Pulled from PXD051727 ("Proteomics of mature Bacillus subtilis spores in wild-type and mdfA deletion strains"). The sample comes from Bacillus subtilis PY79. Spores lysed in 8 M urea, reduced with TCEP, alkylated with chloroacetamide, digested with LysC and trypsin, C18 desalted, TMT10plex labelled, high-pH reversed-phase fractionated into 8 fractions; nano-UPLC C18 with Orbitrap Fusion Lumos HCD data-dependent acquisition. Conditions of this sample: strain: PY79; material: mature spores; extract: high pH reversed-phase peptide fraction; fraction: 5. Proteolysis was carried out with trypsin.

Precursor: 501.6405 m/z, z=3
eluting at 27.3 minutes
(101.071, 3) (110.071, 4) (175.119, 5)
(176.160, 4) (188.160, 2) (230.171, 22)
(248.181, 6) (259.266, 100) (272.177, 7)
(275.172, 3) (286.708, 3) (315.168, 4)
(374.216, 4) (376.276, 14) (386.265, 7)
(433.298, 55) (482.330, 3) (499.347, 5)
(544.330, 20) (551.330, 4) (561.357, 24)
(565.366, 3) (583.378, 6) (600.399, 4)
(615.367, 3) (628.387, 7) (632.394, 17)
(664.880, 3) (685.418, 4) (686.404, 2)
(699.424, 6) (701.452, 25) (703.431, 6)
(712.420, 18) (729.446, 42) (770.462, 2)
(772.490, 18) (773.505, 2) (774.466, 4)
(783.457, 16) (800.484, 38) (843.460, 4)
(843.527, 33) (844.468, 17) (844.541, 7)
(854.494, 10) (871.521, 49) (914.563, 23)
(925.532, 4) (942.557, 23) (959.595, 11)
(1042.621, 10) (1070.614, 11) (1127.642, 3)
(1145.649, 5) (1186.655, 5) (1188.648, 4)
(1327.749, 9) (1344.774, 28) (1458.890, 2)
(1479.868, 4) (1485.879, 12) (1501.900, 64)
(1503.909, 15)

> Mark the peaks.
imm. Q = 101.07 | cleaved tag = 230.17 | y(1) = 376.28 | y(2) = 433.30 | b(2)-NH3 = 482.33 | y(3)-NH3 = 544.33 | y(3) = 561.36 | b(3)-NH3 = 583.38 | b(3) = 600.40 | y(4)-NH3 = 615.37 | y(4) = 632.39 | y(5)-NH3 = 686.40 | a(4) = 701.45 | y(5) = 703.43 | b(4)-NH3 = 712.42 | b(4) = 729.45 | a(5) = 772.49 | y(6) = 774.47 | b(5)-NH3 = 783.46 | b(5) = 800.48 | a(6) = 843.53 | b(6)-NH3 = 854.49 | b(6) = 871.52 | a(7) = 914.56 | b(7)-NH3 = 925.53 | b(7) = 942.56 | a(8) = 1042.62 | b(8) = 1070.61 | b(9) = 1127.64

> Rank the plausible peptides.
[TMT6plex]-RLTEAAAQGK[TMT6plex], high, 99%

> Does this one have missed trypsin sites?
It contains 1, located after R1.

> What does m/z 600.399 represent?
What appears at m/z 600.399 is b(3), namely the first 3 residues (RLT), charge 1+.